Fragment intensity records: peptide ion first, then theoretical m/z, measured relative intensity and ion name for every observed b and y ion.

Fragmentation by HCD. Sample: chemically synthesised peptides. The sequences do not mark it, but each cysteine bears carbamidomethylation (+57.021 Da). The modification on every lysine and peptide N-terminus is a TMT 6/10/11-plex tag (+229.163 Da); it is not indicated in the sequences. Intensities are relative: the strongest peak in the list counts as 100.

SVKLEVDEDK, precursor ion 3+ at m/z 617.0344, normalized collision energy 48
376.276	100 "y1"
317.202	85 "b1"
416.271	41 "b2"
387.268	29 "b3++"
508.331	24 "b5++"
620.345	23 "y3"
615.379	19 "b7++"
491.303	18 "y2"
443.810	15 "b4++"
735.372	13 "y4"
834.441	9 "y5"
773.529	6 "b3"
963.483	5 "y6"
1076.567	4 "y7"
557.865	3 "b6++"
1015.655	3 "b5"
737.414	2 "b9++"
886.613	2 "b4"
717.416	1 "y8++"

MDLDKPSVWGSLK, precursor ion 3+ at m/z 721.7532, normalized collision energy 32
730.456	100 "y9++"
704.349	66 "b4"
672.883	36 "b8++"
819.493	35 "y5"
531.307	32 "b5++"
633.413	29 "y4"
844.511	28 "y11++"
476.238	25 "b2"
765.923	20 "b9++"
623.349	19 "b7++"
1102.646	17 "y8"
376.276	16 "y1"
902.024	12 "y12++"
794.434	9 "b10++"
576.392	8 "y3"
837.950	8 "b11++"
361.211	7 "b1"
894.492	7 "b12++"
489.360	6 "y2"
787.969	6 "y10++"
918.561	5 "y6"
579.833	4 "b6++"
1061.607	4 "b5"
589.322	3 "b3"
551.827	2 "y8++"
1344.760	2 "b8"
1530.839	1 "b9"

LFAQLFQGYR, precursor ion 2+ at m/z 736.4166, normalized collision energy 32
343.254	100 "b1"
1129.579	90 "y9"
802.502	54 "b5"
689.418	52 "b4"
175.119	43 "y1"
982.510	41 "y8"
490.323	38 "b2"
949.571	29 "b6"
561.360	26 "b3"
911.473	22 "y7"
1077.629	21 "b7"
670.331	16 "y5"
783.415	15 "y6"
1134.651	15 "b8"
1297.714	14 "b9"
395.204	12 "y3"
523.262	8 "y4"
338.182	4 "y2"

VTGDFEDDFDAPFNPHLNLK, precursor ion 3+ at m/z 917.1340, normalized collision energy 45
602.335	100 "b4"
376.276	46 "y1"
329.239	39 "b1"
716.487	35 "y4"
749.403	28 "b5"
1108.500	27 "b8"
489.360	24 "y2"
430.286	18 "b2"
878.446	15 "b6"
993.473	14 "b7"
1370.595	11 "b10"
487.308	10 "b3"
950.598	8 "y6"
853.546	6 "y5"
427.276	5 "y5++"
475.803	2 "y6++"
1255.568	2 "b9"
1441.632	2 "b11"

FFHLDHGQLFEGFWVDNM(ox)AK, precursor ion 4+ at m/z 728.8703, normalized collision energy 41
606.312	100 "b8++"
447.313	54 "y2"
662.854	49 "b9++"
376.276	46 "y1"
889.477	35 "b5"
542.282	28 "b7++"
829.420	22 "b12++"
661.366	17 "b3"
513.772	15 "b6++"
736.388	12 "b10++"
800.909	11 "b11++"
524.307	10 "b2"
774.450	10 "b4"
377.239	9 "b1"
823.418	8 "y5"
594.348	7 "y3"
445.242	5 "b5++"
708.391	5 "y4"
1026.536	4 "b6"
297.678	2 "y3++"
404.543	2 "b8+++"
902.954	2 "b13++"
1083.557	2 "b7"
1211.616	2 "b8"

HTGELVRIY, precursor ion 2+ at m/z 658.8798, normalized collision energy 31
511.801	100 "b7++"
950.531	77 "y8"
654.341	43 "b4"
849.483	34 "y7"
367.229	33 "b1"
663.419	30 "y5"
384.216	29 "b5++"
767.425	29 "b5"
568.343	27 "b8++"
866.493	25 "b6"
468.277	13 "b2"
327.674	10 "b4++"
182.081	9 "y1"
295.165	6 "y2"
451.266	6 "y3"
525.298	5 "b3"
433.750	4 "b6++"

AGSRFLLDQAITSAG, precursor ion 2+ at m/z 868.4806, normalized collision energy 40
545.316	100 "b8++"
609.346	49 "b9++"
644.864	34 "b10++"
1089.625	18 "b8"
701.406	7 "b11++"
1217.684	6 "b9"
1288.721	6 "b10"
147.076	5 "y2"
487.803	4 "b7++"
234.108	3 "y3"
601.362	3 "b4"
301.207	2 "b1"
335.156	2 "y4"
751.930	2 "b12++"
861.514	2 "b6"
974.598	2 "b7"
358.229	1 "b2"
445.261	1 "b3"

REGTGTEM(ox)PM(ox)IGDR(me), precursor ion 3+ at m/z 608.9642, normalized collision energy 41
480.751	100 "b7++"
189.135	81 "y1"
474.267	36 "y4"
361.183	25 "y3"
960.495	22 "b7"
554.269	19 "b8++"
416.230	16 "b6++"
181.095	13 "y3++"
359.681	12 "y6++"
718.355	11 "y6"
365.706	6 "b5++"
621.302	6 "y5"
258.161	5 "b2++"
386.271	5 "b1"
193.639	4 "b1++"
304.162	3 "y2"
337.195	3 "b4++"
602.795	3 "b9++"
730.405	3 "b5"
831.452	3 "b6"
286.671	2 "b3++"
761.366	2 "b12++"
1107.530	2 "b8"
515.314	1 "b2"
673.383	1 "b4"

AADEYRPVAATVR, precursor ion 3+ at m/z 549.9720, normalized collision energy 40
713.430	100 "y7"
487.271	90 "b3"
517.309	70 "y5"
175.119	69 "y1"
616.314	67 "b4"
516.801	55 "y9++"
581.322	34 "y10++"
674.354	23 "y12++"
687.864	21 "b11++"
468.243	20 "b6++"
637.341	20 "b10++"
301.207	19 "b1"
601.822	19 "b9++"
779.377	13 "b5"
372.244	11 "b2"
446.272	8 "y4"
357.219	6 "y7++"
375.235	5 "y3"
566.303	5 "b8++"
274.187	4 "y2"
435.269	4 "y8++"
638.836	3 "y11++"
1347.702	2 "y12"